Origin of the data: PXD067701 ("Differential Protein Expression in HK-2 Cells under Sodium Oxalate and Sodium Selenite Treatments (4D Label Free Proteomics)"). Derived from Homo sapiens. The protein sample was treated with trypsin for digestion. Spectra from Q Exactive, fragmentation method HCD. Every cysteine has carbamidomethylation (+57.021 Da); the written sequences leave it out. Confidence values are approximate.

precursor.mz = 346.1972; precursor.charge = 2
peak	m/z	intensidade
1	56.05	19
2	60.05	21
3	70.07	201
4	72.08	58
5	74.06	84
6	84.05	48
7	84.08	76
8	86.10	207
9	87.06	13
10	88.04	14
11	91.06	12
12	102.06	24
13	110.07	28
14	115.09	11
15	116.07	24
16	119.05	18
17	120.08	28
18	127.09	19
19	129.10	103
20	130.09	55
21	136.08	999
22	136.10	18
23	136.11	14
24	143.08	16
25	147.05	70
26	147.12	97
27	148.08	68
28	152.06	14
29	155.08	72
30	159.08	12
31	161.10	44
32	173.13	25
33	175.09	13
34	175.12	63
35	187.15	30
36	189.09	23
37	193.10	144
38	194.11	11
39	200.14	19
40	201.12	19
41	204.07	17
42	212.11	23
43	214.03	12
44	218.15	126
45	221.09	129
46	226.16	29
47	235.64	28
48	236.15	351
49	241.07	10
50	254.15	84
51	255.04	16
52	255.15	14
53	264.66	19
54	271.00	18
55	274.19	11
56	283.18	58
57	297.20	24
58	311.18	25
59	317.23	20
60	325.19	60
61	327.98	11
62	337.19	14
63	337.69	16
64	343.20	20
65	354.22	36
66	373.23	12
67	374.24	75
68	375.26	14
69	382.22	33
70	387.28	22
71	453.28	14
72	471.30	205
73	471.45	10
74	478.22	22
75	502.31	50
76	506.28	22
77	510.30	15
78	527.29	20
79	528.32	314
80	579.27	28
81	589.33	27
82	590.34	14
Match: YGPGVAK - 95%
PTMs: none; Theoretical neutral mass: 690.3701 Da; Bond coverage: 5 of 6; Measured neutral mass: 690.380 Da
Annotated peaks: 147.12 (y1), 218.15 (y2), 374.24 (y4), 471.30 (y5), 236.15 (y5²⁺), 528.32 (y6), 264.66 (y6²⁺), 221.09 (b2), 129.10 (y1-H2O), 130.09 (y1-NH3), 200.14 (y2-H2O), 201.12 (y2-NH3), 193.10 (a2), 337.19 (p-H2O²⁺), 337.69 (p-NH3²⁺), 127.09 (int(GP-CO)), 155.08 (int(GP)), 212.11 (int(GPG)), 254.15 (int(PGV)), 311.18 (int(GPGV)), 325.19 (int(PGVA)), 70.07 (immonium P), 72.08 (immonium V), 84.08 (immonium K-NH3), 136.08 (immonium Y)